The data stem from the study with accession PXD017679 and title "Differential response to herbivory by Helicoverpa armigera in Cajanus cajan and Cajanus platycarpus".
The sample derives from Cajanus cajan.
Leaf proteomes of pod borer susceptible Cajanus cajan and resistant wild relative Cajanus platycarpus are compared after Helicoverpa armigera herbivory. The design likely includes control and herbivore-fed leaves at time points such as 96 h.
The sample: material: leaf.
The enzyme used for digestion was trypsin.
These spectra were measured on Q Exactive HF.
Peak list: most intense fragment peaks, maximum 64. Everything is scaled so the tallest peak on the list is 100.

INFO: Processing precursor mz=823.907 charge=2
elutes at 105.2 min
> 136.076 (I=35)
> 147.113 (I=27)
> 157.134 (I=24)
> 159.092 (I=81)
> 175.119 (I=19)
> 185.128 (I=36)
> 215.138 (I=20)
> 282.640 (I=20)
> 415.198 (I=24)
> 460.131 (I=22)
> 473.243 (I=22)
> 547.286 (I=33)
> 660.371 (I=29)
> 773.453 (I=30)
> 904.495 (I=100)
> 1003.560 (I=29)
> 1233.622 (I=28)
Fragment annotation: y1 +K at 147.11 | y4 +DWV at 547.29 | y5 +L at 660.37 | y6 +L at 773.45 | y7 +M at 904.50 | y8 +V at 1003.56 | y10 +DD at 1233.62 | b2 +LA at 185.13 | a2 at 157.13 | internal LDW at 415.20 | internal NDDD at 460.13 | internal MLLD at 473.24 | Imm-W at 159.09
Sequence: LANDDDVMLLDWVK
Assignment confidence: 99%
Theoretical neutral mass: 1645.8022 Da; Matched intensity: 84%; Stretches of unproven order: L1-A2, N3-D4, D11-V13